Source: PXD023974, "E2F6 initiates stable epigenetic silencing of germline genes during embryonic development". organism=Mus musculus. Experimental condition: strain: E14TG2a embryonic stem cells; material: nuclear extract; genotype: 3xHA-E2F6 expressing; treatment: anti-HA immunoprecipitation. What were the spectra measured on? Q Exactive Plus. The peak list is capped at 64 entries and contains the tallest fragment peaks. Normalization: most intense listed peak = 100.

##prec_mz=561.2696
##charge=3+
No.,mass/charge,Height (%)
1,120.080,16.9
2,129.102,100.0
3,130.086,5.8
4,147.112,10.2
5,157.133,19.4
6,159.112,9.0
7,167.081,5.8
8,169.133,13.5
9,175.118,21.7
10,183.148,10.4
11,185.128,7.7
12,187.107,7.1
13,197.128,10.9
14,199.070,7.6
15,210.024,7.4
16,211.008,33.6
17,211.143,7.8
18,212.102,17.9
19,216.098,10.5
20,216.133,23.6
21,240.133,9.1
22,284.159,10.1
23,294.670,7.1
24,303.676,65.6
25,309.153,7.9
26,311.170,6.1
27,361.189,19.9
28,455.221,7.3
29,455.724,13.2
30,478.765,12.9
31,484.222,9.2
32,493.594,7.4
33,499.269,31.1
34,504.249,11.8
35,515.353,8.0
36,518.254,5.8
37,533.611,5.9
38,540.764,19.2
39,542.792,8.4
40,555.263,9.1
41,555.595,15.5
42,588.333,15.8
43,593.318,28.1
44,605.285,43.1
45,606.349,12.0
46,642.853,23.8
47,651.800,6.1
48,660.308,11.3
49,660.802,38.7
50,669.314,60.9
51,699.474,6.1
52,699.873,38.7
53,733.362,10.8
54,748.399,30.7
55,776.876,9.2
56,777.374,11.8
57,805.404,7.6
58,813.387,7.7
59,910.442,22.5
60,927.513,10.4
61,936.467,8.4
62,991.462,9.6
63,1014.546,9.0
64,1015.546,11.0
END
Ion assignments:
- 175.118: y1
- 606.349: y4
- 303.676: y4++
- 361.189: y5++
- 484.222: y7++
- 540.764: y8++
- 605.285: y9++
- 669.314: y10++
- 733.362: y11++
- 776.876: y12++
- 518.254: y12+++
- 588.333: y4-H2O
- 660.308: y10-H2O++
- 660.802: y10-NH3++
- 199.070: b2-H2O
- 455.221: b4-H2O
- 555.263: precursor-H2O+++
- 555.595: precursor-NH3+++
- 120.080: imm(F)
- 777.374: y12++ M+1
Match: [Acetyl]-SSKQEIMDDQRFR
Probability: 99%
Mods: acetylation on the N-terminus; Mass error: -1.2 ppm; Bond coverage: 9 of 12; Organism: Mus musculus; Order taken from the database: M7-D8, Q10-F12